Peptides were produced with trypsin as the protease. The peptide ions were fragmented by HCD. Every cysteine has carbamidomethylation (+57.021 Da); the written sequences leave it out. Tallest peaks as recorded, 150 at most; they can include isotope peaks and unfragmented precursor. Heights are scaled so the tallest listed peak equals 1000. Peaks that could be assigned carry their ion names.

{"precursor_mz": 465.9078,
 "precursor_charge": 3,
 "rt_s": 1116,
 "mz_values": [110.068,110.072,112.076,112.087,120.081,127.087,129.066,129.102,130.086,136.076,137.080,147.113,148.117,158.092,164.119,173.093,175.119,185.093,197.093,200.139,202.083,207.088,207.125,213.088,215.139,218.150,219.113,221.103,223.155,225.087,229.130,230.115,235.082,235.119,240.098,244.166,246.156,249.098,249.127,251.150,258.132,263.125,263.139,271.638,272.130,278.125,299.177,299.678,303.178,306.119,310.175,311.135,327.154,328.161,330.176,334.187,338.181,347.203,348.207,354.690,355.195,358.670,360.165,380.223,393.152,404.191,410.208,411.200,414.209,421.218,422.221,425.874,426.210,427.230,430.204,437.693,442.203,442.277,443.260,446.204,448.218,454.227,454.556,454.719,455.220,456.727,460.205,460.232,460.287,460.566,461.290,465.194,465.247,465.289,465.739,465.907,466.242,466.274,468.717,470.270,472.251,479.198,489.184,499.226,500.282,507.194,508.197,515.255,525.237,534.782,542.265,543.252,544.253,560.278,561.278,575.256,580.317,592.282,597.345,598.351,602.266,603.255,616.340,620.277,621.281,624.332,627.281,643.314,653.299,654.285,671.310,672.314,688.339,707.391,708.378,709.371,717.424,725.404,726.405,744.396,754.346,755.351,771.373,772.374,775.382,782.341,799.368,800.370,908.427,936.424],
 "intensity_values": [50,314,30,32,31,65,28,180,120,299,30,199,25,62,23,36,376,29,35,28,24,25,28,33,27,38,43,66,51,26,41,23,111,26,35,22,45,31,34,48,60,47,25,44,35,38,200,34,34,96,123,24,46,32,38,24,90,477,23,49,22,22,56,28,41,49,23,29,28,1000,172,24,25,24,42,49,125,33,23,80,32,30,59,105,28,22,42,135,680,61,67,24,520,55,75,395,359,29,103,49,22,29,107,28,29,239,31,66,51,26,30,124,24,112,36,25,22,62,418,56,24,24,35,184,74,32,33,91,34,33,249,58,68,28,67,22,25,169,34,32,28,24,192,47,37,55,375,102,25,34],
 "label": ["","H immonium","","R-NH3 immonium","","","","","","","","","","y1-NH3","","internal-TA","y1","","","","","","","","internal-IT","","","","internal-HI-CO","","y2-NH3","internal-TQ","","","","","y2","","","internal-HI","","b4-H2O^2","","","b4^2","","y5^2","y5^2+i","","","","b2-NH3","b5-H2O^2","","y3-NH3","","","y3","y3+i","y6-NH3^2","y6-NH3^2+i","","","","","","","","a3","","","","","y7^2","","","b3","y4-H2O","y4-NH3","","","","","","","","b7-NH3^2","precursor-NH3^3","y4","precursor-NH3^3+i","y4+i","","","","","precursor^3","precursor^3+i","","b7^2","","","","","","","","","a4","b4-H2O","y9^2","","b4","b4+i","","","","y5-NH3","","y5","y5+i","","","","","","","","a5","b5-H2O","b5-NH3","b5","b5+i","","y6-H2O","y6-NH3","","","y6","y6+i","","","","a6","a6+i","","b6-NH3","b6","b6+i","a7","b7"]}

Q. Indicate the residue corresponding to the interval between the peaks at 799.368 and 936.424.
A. Here the gap is 137.056, a match for histidine (H) with its residue mass of 137.059.

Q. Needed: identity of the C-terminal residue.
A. That is arginine (R).

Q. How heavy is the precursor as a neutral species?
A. 1394.702 Da [(m/z − 1.00728) × 3].

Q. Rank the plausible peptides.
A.
#1 [Acetyl]-RENTQQHITAR	near certain

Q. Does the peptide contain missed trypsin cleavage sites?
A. Missed after R1; count 1.

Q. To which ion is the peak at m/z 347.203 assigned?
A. mz=347.203; ion=y3; description=the last 3 residues (TAR), charge 1+